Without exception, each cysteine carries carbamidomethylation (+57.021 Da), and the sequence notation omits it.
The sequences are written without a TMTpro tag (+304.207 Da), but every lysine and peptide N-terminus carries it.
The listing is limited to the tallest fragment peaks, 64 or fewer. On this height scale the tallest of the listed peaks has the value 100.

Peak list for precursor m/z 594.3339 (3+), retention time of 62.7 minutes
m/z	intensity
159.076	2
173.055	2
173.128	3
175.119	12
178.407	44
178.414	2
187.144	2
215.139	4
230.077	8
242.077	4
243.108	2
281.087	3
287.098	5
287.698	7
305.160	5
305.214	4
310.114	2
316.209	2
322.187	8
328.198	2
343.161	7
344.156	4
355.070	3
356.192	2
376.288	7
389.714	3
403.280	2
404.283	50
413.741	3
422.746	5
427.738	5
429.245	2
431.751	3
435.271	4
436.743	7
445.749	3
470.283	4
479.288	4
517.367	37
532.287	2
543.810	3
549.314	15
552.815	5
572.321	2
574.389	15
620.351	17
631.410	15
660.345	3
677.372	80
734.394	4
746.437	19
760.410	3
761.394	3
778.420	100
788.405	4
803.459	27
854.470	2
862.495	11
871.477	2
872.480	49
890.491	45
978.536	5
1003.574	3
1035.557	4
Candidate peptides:
1. VIGGDGSLTGANLFR [65%]
2. VIGGDGSLTGANIFR [35%]
Mass alone cannot separate the I and L versions.
Fragment ions, assuming the first: 159.076 = int(TG), 173.055 = int(GD), 175.119 = y1, 187.144 = int(LT-CO), 215.139 = int(LT), 230.077 = int(GGD), 243.108 = int(GAN), 287.098 = int(GGDG), 305.160 = y2-NH3, 305.214 = intact tag, 322.187 = y2, 343.161 = int(IGGD), 344.156 = int(TGAN), 356.192 = int(GANL), 376.288 = a1, 389.714 = y7^2, 404.283 = b1, 435.271 = y3, 517.367 = b2, 532.287 = y4-NH3, 549.314 = y4, 574.389 = b3, 620.351 = y5, 631.410 = b4, 660.345 = y6-NH3, 677.372 = y6, 746.437 = b5, 760.410 = y7-H2O, 761.394 = y7-NH3, 778.420 = y7, 803.459 = b6, 862.495 = a7, 872.480 = b7-H2O, 890.491 = b7, 978.536 = y9, 1003.574 = b8, 1035.557 = y10

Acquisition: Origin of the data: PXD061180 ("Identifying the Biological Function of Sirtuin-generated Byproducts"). The analysed material came from Homo sapiens. Recorded for this sample: strain: HCT116; material: cell lysate; extract: soluble fraction after 48-58 °C heat gradient; multiplexed treatments: water control, O-acetyl-ADP-ribose, ADP-ribose, nicotinamide, NAD, AMP (1 mM each). The digesting enzyme was trypsin. MS2 spectra: HCD, acquired on Orbitrap Fusion Lumos.